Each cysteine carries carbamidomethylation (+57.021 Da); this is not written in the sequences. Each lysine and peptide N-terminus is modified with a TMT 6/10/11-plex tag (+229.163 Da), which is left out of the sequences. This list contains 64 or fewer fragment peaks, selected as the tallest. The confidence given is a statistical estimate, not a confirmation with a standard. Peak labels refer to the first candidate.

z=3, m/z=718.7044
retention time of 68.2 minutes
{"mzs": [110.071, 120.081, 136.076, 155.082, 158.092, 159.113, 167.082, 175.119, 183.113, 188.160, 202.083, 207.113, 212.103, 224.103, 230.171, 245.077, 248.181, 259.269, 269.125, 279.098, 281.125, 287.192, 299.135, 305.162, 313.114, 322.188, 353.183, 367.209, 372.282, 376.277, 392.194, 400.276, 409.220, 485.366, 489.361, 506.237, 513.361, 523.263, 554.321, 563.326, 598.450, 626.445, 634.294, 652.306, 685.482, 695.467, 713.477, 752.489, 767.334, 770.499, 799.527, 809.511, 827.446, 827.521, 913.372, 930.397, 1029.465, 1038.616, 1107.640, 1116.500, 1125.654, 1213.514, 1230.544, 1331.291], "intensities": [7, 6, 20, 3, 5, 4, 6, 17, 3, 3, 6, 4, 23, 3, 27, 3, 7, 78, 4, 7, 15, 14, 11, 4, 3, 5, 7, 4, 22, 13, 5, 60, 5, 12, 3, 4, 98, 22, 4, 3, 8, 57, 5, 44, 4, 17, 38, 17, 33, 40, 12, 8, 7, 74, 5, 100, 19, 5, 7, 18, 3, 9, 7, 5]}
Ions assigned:
  175.119 y1+ +R
  322.188 y2+ +F
  409.220 y3+ +S
  523.263 y4+ +N
  652.306 y5+ +E
  767.334 y6+ +D
  930.397 y7+ +Y
  1029.465 y8+ +V
  1116.500 y9+ +S
  1230.544 y10+ +N
  287.192 b1+ +G
  400.276 b2+ +I
  513.361 b3+ +I
  626.445 b4+ +L
  713.477 b5+ +S
  770.499 b6+ +G
  827.521 b7+ +G
  1038.616 b9+ +PN
  1125.654 b10+ +S
  158.092 y1-NH3+
  305.162 y2-NH3+
  392.194 y3-NH3+
  506.237 y4-NH3+
  634.294 y5-H2O+
  913.372 y7-NH3+
  1213.514 y10-NH3+
  695.467 b5-H2O+
  752.489 b6-H2O+
  809.511 b7-H2O+
  1107.640 b10-H2O+
  372.282 a2+
  485.366 a3+
  598.450 a4+
  685.482 a5+
  799.527 a7+
  155.082 internal-GP
  202.083 internal-NS
  212.103 internal-PN
  245.077 internal-DE
  269.125 internal-GPN
  279.098 internal-YD
  281.125 internal-PNS-H2O
  299.135 internal-PNS
  120.081 immonium F
  136.076 immonium Y
  230.171 whole tag
Suggested sequence: GIILSGGPNSVYDENSFR - 0.99
Modifications: only the fixed ones
Monoisotopic mass: 2153.0956 Da
Matched intensity: 85%
Bond coverage: 17 of 17
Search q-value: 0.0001
Organism: Bacillus subtilis
Observed mass: 2153.091 Da

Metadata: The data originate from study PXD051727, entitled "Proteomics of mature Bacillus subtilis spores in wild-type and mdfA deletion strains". Organism of origin: Bacillus subtilis PY79. Sample conditions: strain: PY79; material: mature spores; extract: high pH reversed-phase peptide fraction; fraction: 4. Peptides were generated by digestion with trypsin. Acquired on Orbitrap Fusion.